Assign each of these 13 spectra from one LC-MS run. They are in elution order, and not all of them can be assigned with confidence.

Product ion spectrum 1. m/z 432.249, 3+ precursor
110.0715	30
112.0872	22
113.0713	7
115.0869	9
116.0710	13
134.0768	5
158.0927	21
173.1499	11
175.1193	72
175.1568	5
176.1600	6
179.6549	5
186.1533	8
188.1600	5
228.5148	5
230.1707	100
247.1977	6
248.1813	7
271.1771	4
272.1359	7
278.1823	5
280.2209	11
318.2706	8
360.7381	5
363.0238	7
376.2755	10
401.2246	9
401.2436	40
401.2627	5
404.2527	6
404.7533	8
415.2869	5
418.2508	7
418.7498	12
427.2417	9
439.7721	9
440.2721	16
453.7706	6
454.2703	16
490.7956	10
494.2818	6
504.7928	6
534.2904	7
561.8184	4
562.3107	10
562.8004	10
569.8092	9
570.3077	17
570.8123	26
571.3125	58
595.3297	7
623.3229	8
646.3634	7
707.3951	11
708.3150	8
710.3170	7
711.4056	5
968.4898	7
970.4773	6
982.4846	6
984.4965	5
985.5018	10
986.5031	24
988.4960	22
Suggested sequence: no reliable match

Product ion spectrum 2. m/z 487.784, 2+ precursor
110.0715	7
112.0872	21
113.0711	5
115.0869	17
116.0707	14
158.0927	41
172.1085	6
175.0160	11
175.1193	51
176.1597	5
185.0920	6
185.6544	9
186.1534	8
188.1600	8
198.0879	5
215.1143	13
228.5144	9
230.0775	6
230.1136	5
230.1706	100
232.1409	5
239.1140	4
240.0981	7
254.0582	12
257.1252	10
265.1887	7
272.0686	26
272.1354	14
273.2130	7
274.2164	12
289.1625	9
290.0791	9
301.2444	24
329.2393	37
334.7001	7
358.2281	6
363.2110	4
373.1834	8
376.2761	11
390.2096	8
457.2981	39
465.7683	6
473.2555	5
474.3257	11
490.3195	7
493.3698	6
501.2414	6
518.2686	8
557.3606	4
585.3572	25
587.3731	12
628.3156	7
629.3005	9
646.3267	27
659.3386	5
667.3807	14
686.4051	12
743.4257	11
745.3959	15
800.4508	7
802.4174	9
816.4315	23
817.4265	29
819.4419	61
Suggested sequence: [TMT6plex]-VQQTGGR
Confidence: 0.90
Mods: a TMT 6/10/11-plex tag on the N-terminus
Formula: C37[13C]4H72N13[15N]O13
Matched intensity: 52%
Taxon: Saccharomyces cerevisiae
Stretches of unproven order: none
Matched peaks:
- Imm-R-NH3, 112.0872
- y(1)-NH3, 158.0927
- y(1), 175.1193
- y(2)-NH3, 215.1143
- whole tag, 230.1706
- y(2), 232.1409
- y(3)-NH3, 272.1354
- y(3), 289.1625
- a(1), 301.2444
- b(1), 329.2393
- y(4)-NH3, 373.1834
- y(4), 390.2096
- b(2), 457.2981
- y(5)-NH3, 501.2414
- y(5), 518.2686
- a(3), 557.3606
- b(3), 585.3572
- y(6)-H2O, 628.3156
- y(6)-NH3, 629.3005
- y(6), 646.3267
- b(4), 686.4051
- b(5), 743.4257
- b(6), 800.4508

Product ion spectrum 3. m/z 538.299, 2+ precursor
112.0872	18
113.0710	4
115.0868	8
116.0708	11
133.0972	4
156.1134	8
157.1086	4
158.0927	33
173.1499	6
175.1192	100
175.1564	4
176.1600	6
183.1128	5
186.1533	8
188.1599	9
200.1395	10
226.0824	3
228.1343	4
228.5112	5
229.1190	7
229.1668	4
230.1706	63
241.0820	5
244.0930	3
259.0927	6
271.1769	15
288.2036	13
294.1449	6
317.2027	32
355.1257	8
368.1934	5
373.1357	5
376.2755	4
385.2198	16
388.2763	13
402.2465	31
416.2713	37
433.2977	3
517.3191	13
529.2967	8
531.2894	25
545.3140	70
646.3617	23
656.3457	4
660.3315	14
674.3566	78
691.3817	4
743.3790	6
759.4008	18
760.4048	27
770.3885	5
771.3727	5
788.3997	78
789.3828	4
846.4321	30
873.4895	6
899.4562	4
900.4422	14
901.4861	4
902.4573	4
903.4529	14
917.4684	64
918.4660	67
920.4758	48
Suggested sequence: [TMT6plex]-SVEENLR
Confidence: 0.90
Mods: a TMT 6/10/11-plex tag on the N-terminus
Formula: C42[13C]4H79N12[15N]O16
Matched intensity: 69%
Taxon: Saccharomyces cerevisiae
Stretches of unproven order: none
Matched peaks:
- Imm-R-NH3, 112.0872
- y(1)-H2O, 157.1086
- y(1)-NH3, 158.0927
- y(1), 175.1192
- int NL-CO, 200.1395
- int EN-H2O, 226.0824
- int NL, 228.1343
- int VE, 229.1190
- whole tag, 230.1706
- int EE-H2O, 241.0820
- int EN, 244.0930
- int EE, 259.0927
- y(2)-NH3, 271.1769
- y(2), 288.2036
- b(1), 317.2027
- int EEN-H2O, 355.1257
- int EEN, 373.1357
- y(3)-NH3, 385.2198
- a(2), 388.2763
- y(3), 402.2465
- b(2), 416.2713
- a(3), 517.3191
- precursor-H2O^2, 529.2967
- y(4), 531.2894
- b(3), 545.3140
- a(4), 646.3617
- b(4)-H2O, 656.3457
- y(5), 660.3315
- b(4), 674.3566
- y(6), 759.4008
- a(5), 760.4048
- b(5)-H2O, 770.3885
- b(5)-NH3, 771.3727
- b(5), 788.3997
- a(6), 873.4895
- b(6), 901.4861

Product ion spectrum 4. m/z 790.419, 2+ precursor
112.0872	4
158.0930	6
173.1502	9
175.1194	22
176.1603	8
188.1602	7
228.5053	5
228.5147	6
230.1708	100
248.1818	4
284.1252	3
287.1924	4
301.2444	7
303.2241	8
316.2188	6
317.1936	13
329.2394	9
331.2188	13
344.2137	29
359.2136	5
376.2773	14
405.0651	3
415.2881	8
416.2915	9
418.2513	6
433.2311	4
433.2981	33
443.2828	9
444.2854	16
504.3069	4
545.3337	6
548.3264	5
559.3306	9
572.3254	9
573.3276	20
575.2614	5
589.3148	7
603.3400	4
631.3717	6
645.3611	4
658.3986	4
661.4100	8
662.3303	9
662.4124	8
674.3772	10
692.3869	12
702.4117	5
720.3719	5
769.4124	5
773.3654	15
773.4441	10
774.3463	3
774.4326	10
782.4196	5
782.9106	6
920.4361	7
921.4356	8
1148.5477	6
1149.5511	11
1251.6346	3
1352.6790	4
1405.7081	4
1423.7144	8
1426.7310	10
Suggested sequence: unknown

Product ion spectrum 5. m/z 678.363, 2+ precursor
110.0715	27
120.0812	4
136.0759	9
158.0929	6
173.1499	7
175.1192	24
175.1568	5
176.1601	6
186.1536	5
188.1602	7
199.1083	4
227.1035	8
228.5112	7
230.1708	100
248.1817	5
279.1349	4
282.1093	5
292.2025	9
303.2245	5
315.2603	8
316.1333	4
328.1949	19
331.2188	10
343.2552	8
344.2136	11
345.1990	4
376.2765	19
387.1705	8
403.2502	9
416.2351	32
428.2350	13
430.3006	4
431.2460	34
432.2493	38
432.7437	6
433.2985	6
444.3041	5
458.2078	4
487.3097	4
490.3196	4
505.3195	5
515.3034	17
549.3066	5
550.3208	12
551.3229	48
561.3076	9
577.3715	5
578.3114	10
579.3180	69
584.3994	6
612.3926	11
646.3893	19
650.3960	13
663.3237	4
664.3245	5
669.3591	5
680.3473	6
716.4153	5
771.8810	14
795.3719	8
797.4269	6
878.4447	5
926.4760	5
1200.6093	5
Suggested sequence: [TMT6plex]-TFSDDANK[TMT6plex]
Confidence: 0.85
Mods: a TMT 6/10/11-plex tag on the N-terminus and a TMT 6/10/11-plex tag on K8
Formula: C53[13C]8H96N12[15N]2O20
Matched intensity: 21%
Taxon: Saccharomyces cerevisiae
Stretches of unproven order: S3-D4
Matched peaks:
- Imm-F, 120.0812
- whole tag, 230.1708
- a(1), 303.2245
- b(1), 331.2188
- y(1), 376.2765
- y(2), 490.3196
- precursor-H2O^2, 669.3591
- b(4), 680.3473
- b(5), 795.3719
- y(6), 878.4447

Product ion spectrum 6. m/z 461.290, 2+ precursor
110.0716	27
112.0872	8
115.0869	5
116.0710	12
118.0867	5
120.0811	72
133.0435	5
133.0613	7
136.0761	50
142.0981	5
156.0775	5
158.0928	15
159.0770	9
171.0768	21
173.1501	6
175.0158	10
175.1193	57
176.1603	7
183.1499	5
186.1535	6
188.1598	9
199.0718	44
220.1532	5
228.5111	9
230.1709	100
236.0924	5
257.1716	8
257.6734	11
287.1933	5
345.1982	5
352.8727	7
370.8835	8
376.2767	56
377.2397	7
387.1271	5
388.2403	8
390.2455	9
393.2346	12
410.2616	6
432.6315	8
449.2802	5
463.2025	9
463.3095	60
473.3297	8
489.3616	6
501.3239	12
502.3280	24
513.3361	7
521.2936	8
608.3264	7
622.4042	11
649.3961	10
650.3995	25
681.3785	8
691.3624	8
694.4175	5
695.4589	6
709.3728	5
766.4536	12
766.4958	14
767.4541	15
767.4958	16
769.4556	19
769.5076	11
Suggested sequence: unassigned

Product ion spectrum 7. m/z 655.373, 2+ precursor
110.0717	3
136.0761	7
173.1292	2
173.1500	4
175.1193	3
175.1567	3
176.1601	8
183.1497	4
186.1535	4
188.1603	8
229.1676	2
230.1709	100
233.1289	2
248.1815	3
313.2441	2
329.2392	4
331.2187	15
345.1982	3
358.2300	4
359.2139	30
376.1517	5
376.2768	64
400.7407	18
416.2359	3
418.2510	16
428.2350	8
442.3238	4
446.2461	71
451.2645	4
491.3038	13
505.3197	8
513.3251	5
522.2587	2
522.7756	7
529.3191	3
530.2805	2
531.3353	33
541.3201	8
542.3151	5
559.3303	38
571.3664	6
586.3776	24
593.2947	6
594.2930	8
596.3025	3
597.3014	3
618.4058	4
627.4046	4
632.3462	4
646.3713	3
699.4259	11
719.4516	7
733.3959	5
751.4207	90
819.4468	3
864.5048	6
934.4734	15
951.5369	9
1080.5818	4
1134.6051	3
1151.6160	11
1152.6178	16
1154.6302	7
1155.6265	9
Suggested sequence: [TMT6plex]-ESIPYDK[TMT6plex]
Confidence: 0.50
Matched peaks:
- Imm-Y, 136.0761
- whole tag, 230.1709
- a(1), 331.2187
- b(1), 359.2139
- int PYD, 376.1517
- y(1), 376.2768
- a(2), 418.2510
- b(2)-H2O, 428.2350
- b(2), 446.2461
- y(2), 491.3038
- a(3), 531.3353
- b(3)-H2O, 541.3201
- b(3), 559.3303
- precursor-H2O^2, 646.3713
- y(4), 751.4207
- b(5), 819.4468
- y(5), 864.5048
- b(6), 934.4734
- y(6), 951.5369

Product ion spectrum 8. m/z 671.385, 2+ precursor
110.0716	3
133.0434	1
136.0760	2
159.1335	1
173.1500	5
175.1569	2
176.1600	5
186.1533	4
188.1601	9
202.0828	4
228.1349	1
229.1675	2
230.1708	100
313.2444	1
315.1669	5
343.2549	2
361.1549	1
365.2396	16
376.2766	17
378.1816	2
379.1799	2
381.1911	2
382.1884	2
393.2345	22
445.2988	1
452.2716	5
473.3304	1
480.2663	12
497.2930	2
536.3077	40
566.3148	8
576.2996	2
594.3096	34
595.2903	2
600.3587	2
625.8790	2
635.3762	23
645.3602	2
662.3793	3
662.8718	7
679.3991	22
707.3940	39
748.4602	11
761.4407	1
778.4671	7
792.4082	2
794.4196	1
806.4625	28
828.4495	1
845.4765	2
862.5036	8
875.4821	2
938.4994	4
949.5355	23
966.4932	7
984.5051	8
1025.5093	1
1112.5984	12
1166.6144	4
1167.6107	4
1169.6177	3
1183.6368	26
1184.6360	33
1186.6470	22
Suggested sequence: [TMT6plex]-YSNLVC[Carbamidomethyl]K[TMT6plex]
Confidence: 0.90
Mods: a TMT 6/10/11-plex tag on the N-terminus, carbamidomethylation on C6 and a TMT 6/10/11-plex tag on K7
Formula: C54[13C]8H102N12[15N]2O16S
Matched intensity: 72%
Taxon: Saccharomyces cerevisiae
Stretches of unproven order: none
Matched peaks:
- Imm-C(cam), 133.0434
- Imm-Y, 136.0760
- int SN, 202.0828
- int NL, 228.1349
- whole tag, 230.1708
- int SNL, 315.1669
- a(1), 365.2396
- y(1), 376.2766
- b(1), 393.2345
- a(2), 452.2716
- b(2), 480.2663
- y(2), 536.3077
- a(3), 566.3148
- b(3)-H2O, 576.2996
- b(3), 594.3096
- y(3), 635.3762
- precursor-H2O^2, 662.3793
- precursor-NH3^2, 662.8718
- a(4), 679.3991
- b(4), 707.3940
- y(4), 748.4602
- a(5), 778.4671
- b(5), 806.4625
- y(5)-NH3, 845.4765
- y(5), 862.5036
- a(6), 938.4994
- y(6), 949.5355
- b(6), 966.4932

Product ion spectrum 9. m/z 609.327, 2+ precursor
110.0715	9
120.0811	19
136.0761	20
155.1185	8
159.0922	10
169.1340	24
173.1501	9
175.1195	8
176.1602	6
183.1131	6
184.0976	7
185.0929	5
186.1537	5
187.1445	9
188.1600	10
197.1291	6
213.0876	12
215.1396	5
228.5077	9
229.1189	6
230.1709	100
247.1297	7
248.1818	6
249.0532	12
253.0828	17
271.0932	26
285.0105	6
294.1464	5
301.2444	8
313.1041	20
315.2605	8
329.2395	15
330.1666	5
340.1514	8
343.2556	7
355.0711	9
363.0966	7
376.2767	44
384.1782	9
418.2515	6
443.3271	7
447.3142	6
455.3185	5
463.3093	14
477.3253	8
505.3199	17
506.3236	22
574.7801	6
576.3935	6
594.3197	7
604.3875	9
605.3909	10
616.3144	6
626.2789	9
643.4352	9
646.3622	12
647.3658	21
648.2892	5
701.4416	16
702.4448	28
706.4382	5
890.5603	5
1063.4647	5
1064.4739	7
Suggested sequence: no peptide assigned

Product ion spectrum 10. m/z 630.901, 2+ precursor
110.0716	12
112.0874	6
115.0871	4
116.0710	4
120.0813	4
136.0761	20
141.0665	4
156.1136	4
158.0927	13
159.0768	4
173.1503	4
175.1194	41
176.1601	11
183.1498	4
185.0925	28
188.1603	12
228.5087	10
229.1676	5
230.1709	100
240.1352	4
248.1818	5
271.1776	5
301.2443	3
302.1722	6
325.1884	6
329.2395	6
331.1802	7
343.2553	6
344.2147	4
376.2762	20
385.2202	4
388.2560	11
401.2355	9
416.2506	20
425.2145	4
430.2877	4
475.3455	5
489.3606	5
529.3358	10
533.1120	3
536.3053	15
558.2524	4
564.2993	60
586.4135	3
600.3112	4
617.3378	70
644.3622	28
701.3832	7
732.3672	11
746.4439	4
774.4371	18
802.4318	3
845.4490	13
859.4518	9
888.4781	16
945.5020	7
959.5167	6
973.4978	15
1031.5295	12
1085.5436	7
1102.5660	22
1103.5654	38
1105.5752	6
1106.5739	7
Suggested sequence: not identified

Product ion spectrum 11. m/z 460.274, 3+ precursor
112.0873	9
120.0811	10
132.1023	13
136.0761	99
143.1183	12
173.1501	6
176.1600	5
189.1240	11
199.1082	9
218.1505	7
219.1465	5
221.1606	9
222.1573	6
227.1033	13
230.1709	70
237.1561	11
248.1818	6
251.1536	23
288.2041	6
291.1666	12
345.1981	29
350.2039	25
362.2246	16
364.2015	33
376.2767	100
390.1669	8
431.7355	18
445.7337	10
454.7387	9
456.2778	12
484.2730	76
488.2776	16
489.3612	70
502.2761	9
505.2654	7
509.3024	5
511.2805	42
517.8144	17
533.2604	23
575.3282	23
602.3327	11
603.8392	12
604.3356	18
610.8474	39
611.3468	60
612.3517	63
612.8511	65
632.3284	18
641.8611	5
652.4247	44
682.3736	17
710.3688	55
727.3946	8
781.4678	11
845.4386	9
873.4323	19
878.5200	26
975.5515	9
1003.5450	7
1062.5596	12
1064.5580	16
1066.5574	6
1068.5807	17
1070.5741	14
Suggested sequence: unidentified

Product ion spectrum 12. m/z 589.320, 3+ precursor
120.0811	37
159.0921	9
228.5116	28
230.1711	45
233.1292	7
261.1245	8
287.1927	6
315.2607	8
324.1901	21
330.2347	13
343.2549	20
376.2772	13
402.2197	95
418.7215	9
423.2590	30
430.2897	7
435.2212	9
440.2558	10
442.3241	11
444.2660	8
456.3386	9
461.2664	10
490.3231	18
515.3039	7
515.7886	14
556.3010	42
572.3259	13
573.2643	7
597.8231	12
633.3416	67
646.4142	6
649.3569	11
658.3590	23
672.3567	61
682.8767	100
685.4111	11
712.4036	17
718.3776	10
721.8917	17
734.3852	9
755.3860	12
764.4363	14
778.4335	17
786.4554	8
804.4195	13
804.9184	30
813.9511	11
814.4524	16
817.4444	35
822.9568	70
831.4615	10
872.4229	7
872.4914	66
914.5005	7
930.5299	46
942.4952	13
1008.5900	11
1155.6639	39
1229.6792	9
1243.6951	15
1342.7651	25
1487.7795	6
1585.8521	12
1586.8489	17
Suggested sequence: no reliable match

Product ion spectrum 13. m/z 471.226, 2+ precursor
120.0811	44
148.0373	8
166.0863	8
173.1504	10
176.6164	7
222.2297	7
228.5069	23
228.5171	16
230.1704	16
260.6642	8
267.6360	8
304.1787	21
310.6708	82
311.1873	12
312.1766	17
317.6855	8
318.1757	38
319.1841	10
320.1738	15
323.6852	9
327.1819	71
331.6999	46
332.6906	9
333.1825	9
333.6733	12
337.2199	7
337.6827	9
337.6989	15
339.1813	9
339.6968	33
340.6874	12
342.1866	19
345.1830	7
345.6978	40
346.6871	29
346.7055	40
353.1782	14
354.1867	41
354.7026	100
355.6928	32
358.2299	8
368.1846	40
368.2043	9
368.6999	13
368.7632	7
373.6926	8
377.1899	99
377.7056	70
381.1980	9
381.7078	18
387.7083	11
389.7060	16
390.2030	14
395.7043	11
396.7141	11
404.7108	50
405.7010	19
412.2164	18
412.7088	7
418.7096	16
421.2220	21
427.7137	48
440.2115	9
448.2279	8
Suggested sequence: not identified

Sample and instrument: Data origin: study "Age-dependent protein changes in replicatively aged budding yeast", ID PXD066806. Sampled organism(s): Saccharomyces cerevisiae. Nuclei isolated with a kit, bead-beaten in urea buffer, reduced, alkylated, methanol/chloroform precipitated, trypsin digested, C18 desalted, TMT labelled and pooled; nano C18 LC, 2 h gradient, Q Exactive HF-X, HCD MS2. Sample conditions: strain: BY4743 (diploid); material: isolated nuclei. The proteins underwent trypsin digestion.